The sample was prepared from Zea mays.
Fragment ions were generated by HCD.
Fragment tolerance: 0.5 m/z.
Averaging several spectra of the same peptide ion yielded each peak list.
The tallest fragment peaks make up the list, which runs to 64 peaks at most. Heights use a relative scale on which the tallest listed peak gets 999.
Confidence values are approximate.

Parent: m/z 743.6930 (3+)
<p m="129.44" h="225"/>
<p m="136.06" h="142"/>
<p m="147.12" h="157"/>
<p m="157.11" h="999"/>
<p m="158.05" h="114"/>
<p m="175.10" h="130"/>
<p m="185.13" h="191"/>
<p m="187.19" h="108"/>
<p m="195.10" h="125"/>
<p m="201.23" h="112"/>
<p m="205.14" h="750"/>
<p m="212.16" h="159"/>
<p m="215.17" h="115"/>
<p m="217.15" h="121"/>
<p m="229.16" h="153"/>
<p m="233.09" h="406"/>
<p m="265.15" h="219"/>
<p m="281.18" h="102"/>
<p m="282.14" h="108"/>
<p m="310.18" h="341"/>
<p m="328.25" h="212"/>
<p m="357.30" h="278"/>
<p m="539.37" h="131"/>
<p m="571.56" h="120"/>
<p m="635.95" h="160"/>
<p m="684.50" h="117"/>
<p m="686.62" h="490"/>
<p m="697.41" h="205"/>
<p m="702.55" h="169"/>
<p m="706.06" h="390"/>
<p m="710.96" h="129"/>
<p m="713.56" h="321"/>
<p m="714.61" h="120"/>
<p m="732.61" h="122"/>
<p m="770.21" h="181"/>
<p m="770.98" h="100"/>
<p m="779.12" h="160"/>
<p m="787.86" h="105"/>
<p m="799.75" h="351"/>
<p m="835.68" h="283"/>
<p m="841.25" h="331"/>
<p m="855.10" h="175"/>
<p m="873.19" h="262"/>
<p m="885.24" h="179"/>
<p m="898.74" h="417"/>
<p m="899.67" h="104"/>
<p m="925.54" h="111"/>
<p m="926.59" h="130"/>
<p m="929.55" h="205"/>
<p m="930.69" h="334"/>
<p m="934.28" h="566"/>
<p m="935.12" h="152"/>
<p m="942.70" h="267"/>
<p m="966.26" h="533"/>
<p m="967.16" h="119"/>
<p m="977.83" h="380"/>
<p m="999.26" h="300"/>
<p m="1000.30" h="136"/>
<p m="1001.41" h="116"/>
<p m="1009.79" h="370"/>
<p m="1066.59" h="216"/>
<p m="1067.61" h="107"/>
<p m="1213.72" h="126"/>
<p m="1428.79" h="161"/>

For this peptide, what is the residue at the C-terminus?
That is lysine (K).

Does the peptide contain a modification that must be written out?
No.

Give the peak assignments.
147.12 is y1; 310.18 is y2; 539.37 is y4; 702.55 is y5; 929.55 is y7; 1066.59 is y8; 1213.72 is y9; 1428.79 is y11; 779.12 is y12^2; 835.68 is y13^2; 885.24 is y14^2; 942.70 is y15^2; 999.26 is y16^2; 233.09 is b2; 706.06 is y11-H2O^2; 215.17 is b2-H2O; 328.25 is b3-H2O; 205.14 is a2; 136.06 is immonium Y; 1067.61 is y8 M+1

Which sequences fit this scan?
TMIDVIQNTFHNLYNDYK
Posterior probability: 99%

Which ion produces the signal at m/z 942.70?
Peak m/z 942.70 -> y15^2: the last 15 residues (DVIQNTFHNLYNDYK), charge 2+.